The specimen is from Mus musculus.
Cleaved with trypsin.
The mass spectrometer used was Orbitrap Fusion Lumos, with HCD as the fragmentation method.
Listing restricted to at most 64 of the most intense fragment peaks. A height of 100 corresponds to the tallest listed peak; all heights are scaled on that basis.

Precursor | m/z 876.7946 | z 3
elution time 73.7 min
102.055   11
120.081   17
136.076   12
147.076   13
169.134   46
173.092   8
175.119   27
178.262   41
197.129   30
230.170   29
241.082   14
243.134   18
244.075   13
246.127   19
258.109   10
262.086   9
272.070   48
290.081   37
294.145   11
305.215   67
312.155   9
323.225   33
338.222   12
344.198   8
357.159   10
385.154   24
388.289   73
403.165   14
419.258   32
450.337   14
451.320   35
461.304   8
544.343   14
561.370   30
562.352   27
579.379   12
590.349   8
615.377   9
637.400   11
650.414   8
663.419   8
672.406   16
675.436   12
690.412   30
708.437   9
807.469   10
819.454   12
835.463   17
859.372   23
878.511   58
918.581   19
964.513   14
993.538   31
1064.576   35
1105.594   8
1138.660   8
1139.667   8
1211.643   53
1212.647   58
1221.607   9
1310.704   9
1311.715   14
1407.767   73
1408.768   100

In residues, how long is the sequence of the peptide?
Length: 19 residues.

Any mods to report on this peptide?
Yes (carbamidomethylation on C2 and a TMTpro tag on K5).

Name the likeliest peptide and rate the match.
EC(cam)LEK(tmtpro)QEPVFADTNLYVLR [0.99]

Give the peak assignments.
175.119 = y1, 663.419 = y5, 878.511 = y7, 993.538 = y8, 1064.576 = y9, 1211.643 = y10, 1310.704 = y11, 1407.767 = y12, 290.081 = b2, 403.165 = b3, 964.513 = b5, 1221.607 = b7, 272.070 = b2-H2O, 385.154 = b3-H2O, 102.055 = a1, 262.086 = a2, 344.198 = int(PVF), 675.436 = int(LEK(tmtpro)), 690.412 = int(EK(tmtpro)Q), 819.454 = int(EK(tmtpro)QE), 835.463 = int(C(cam)LEK(tmtpro)), 120.081 = imm(F), 136.076 = imm(Y), 305.215 = whole tag, 1212.647 = y10 M+1, 1311.715 = y11 M+1, 1408.768 = y12 M+1

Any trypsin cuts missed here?
Yes: after K5 (1 in all).

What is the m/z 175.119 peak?
The ion observed at m/z 175.119 is y1. It represents the last residue (R), charge 1+.

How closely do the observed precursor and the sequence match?
Calculated m/z: 876.7936; error: +1.1 ppm.